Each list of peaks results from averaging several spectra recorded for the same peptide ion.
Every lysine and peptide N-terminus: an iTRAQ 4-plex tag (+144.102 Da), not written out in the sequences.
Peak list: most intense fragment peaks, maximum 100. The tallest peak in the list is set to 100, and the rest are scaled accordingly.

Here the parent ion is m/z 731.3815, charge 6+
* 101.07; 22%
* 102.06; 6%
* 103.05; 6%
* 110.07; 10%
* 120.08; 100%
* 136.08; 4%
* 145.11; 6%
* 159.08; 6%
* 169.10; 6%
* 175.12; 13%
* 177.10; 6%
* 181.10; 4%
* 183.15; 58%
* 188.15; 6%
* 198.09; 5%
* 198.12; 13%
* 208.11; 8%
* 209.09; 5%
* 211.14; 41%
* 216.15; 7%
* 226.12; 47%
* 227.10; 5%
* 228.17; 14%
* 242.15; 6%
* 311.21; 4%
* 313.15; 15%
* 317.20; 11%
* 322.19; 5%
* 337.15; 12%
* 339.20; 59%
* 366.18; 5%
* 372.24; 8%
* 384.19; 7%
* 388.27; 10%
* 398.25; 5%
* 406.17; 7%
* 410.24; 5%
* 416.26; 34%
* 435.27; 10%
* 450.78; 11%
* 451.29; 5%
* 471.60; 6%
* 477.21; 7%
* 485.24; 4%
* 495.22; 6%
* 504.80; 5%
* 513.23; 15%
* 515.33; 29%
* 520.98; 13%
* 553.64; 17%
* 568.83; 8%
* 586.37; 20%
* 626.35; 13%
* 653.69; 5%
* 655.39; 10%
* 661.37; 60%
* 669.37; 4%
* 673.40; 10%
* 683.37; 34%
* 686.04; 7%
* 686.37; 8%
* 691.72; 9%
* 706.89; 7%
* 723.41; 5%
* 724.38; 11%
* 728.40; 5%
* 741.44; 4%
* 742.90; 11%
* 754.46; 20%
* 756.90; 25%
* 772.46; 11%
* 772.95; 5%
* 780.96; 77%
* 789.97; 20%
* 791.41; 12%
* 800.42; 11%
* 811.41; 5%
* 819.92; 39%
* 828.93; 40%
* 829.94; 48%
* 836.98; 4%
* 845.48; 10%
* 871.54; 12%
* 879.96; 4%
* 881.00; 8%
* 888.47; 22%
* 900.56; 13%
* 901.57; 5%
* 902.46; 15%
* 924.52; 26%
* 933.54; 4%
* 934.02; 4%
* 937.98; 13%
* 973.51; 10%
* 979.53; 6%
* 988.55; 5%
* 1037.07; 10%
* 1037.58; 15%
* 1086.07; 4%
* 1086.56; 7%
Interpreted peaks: imm F at 120.08; y12-98(2+) at 780.96; y5 at 661.37; int(PLQ) at 339.20; int(PL-28) at 183.15; y12(2+) at 829.94; int(QP) at 226.12; int(PL) at 211.14; b15(2+) at 828.93; b15-18(2+) at 819.92; b3 at 416.26; b12(2+) at 683.37; b4 at 515.33; y15-98(2+) at 924.52; b13(2+) at 756.90; imm Q at 101.07; b5 at 586.37; b7-18 at 754.46; y12(3+) at 553.64; b16(2+) at 902.46; int(PQS) at 313.15; y17-98(2+) M+1 at 1037.58; int(PQSAE) at 513.23; b11(2+) at 626.35; int(QP-28) at 198.12; y1 at 175.12; b17(2+) at 937.98; b8 at 871.54; b14-18(2+) at 791.41; y17(3+) at 724.38; b2 at 317.20; b14(2+) at 800.42; b6-18 at 655.39; y15(2+) at 973.51; y17-98(2+) at 1037.07; y3 at 435.27; a3 at 388.27; y13-98(2+) at 845.48; imm H at 110.07; b6 at 673.40; b10(2+) at 568.83; y14-98(2+) at 881.00; int(NFSG) at 406.17; b1 at 216.15; y17(2+) M+1 at 1086.56; int(PQSA) at 384.19; int(LQ) at 242.15; imm E at 102.06; whole tag at 145.11; int(AS) at 159.08; int(AP) at 169.10; a1 at 188.15; int(EP-18) at 209.09; int(APLQ) at 410.24; y2 at 322.19; y16-98(2+) at 988.55; b9(2+) at 504.80; b3-18 at 398.25; int(EP) at 227.10; y17(2+) at 1086.07
Ranked matches:
#1 ATVVASVVHQDNFSGFAPLQPQSAEPPPRPKT(ph)PEIFR - near certain
Intensity explained: 80%
Source protein: Neutrophil cytosol factor 2 (Ncf2, O70145)
Protein's organism: Mus musculus
Order not shown by the fragments: P18-Q20, P21-Q22, S23-E25, P26-T32, P33-E34

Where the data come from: This one is from Mus musculus. These are HCD spectra.